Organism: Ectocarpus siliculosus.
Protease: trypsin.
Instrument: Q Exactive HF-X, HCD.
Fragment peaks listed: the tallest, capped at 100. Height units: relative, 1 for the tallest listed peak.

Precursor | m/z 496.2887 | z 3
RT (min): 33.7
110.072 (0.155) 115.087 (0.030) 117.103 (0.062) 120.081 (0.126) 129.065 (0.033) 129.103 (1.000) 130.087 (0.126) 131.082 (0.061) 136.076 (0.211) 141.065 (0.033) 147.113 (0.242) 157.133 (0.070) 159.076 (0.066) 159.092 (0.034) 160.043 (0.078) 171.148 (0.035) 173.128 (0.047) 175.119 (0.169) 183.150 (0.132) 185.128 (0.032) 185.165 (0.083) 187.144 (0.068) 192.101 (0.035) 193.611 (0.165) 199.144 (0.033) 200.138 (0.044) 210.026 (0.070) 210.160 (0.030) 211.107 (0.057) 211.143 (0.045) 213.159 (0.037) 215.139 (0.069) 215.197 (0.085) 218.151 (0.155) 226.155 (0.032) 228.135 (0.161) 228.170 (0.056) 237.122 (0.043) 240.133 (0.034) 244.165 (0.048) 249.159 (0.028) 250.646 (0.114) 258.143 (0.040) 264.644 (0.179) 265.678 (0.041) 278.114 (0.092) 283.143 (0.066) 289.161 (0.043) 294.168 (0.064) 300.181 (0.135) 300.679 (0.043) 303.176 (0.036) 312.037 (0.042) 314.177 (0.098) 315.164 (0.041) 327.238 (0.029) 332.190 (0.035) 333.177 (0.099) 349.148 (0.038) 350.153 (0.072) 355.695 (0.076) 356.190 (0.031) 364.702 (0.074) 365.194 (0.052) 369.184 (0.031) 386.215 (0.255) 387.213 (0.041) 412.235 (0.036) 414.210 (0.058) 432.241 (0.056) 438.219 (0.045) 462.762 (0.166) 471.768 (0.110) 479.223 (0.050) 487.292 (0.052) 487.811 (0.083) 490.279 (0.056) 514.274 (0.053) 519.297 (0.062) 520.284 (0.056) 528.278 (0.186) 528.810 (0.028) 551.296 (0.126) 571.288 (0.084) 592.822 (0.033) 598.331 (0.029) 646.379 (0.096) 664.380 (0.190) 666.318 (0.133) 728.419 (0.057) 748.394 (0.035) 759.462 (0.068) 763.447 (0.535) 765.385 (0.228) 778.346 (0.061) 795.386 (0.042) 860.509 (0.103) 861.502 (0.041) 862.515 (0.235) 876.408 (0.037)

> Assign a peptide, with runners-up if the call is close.
#1 HRPHVTLTLVGEK, 99%

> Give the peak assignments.
y1-H2O = 129.10 | y1 = 147.11 | b4 = 528.28 | b4²⁺ = 264.64 | b8-H2O²⁺ = 462.76 | H immonium = 110.07 | y1-NH3 = 130.09 | b8²⁺ = 471.77 | y8 = 860.51 | y3 = 333.18 | b5²⁺ = 314.18 | y6 = 646.38 | b6-H2O²⁺ = 355.70 | b6²⁺ = 364.70 | y7 = 759.46 | b2 = 294.17 | y4 = 432.24 | y3-H2O = 315.16 | y2-H2O = 258.14 | b7-H2O²⁺ = 412.24 | b6-NH3²⁺ = 356.19
Another precursor seems to contribute: LYHLASAGTGGAPGGR/3 at m/z 495.59, with y1 = 175.12 | y3 = 289.16 | y4 = 386.22 | y6 = 514.27 | b5 = 598.33